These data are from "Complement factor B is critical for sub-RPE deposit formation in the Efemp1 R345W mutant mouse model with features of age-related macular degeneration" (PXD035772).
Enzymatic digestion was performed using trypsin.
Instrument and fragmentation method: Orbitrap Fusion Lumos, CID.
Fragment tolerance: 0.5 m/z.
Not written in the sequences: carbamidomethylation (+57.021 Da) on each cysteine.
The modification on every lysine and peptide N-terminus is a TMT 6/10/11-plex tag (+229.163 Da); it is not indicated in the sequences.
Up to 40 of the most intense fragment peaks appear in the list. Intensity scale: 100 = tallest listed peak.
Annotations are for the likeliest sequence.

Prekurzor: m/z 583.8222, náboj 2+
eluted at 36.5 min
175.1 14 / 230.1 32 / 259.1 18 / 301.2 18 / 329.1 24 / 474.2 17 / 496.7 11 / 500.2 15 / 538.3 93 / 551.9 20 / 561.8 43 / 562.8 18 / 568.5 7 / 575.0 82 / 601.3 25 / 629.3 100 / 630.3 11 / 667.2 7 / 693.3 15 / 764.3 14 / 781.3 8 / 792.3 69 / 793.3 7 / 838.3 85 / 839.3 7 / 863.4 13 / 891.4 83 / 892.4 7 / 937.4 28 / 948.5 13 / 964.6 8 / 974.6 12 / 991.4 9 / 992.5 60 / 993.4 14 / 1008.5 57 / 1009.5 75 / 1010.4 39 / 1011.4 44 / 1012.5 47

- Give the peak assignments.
  y1 at 175.1, y4 at 538.3, y5 at 667.2, y6 at 781.3, y7 at 838.3, b1 at 329.1, b3 at 500.2, b4 at 629.3, b5 at 792.3, b6 at 891.4, b7 at 992.5, y2-17 at 259.1, a1 at 301.2, a6 at 863.4, a7 at 964.6, y6-17 or a5 at 764.3, precursor-18^2 at 575.0, b4 M+1 at 630.3, b5 M+1 at 793.3, y7 M+1 at 839.3, b6 M+1 at 892.4, b7 M+1 at 993.4

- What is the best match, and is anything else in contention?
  {"VGNEYVTR": "99%"}

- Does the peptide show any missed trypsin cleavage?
  None.

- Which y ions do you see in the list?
  y1, y4, y5, y6 and y7.